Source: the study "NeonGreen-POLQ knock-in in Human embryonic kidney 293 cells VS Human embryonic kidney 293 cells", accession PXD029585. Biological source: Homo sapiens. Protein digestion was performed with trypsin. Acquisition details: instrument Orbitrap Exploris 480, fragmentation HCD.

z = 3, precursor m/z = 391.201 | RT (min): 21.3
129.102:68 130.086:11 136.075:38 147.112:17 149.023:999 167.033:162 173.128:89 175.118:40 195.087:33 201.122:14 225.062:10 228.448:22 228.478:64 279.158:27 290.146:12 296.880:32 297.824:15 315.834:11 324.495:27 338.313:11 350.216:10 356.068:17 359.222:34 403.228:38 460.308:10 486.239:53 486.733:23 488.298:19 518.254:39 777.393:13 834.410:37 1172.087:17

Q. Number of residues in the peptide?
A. 10 residues long.

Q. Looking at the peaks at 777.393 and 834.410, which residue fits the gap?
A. The separation is 57.017, consistent with glycine (G) at residue mass 57.021.

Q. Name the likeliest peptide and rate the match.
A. TVHGMKDLDR
Reliability: confident

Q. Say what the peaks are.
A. y1 = 175.118; y2 = 290.146; y3 = 403.228; y4 = 518.254; y6 = 777.393; y7 = 834.410; y8^2 = 486.239; y8^3 = 324.495; b2 = 201.122; a2 = 173.128